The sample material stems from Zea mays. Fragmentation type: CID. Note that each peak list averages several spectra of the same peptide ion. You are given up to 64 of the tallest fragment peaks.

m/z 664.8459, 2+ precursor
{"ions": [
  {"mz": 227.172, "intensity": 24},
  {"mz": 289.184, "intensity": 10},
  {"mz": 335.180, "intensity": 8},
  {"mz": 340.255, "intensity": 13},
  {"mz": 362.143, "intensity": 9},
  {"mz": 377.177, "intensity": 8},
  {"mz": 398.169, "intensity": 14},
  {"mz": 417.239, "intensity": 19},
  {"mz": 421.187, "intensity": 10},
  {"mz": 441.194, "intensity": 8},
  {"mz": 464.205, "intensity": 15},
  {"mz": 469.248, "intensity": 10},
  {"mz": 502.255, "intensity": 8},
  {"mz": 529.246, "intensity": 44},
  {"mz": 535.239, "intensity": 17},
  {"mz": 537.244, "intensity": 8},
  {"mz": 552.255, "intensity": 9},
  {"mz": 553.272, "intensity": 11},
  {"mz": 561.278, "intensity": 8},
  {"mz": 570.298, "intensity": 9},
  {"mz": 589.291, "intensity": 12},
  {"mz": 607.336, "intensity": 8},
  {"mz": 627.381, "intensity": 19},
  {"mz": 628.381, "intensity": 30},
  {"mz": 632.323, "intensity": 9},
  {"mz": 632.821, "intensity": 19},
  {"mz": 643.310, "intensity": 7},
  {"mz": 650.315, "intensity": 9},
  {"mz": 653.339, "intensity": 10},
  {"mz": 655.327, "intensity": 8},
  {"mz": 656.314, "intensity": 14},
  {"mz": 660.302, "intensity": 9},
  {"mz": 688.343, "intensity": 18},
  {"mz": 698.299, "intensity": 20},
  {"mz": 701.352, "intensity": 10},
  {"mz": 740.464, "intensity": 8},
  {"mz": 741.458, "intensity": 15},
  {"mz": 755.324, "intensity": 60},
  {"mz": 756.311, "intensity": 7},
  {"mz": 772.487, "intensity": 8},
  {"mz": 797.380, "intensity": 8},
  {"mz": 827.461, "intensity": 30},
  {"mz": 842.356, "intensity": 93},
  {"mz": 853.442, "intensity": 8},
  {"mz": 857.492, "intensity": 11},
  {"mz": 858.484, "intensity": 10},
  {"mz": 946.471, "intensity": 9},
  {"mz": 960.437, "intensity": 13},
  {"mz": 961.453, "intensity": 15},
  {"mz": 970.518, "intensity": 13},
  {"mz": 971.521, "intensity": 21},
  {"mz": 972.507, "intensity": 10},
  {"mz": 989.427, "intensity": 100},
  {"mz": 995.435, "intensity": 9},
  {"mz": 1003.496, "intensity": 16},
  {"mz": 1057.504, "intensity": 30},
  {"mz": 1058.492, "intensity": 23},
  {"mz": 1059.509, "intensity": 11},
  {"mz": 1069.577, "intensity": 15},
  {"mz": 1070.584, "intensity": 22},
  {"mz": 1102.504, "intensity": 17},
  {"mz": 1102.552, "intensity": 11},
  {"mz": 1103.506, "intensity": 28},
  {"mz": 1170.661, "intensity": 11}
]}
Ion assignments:
377.18	y3 +DSR
464.21	y4 +S
535.24	y5 +A
698.30	y6 +Y
755.32	y7 +G
842.36	y8 +S
989.43	y9 +F
1102.50	y10 +I
227.17	b2 +LL
340.26	b3 +I
656.31	precursor-17^2
Peptide: LLIFSGYASDSR
ID confidence: high, 99%
Could also be: none found
Formula: C60H93N15O19 | Share of listed intensity explained: 35% | Order not shown by the fragments: D10-R12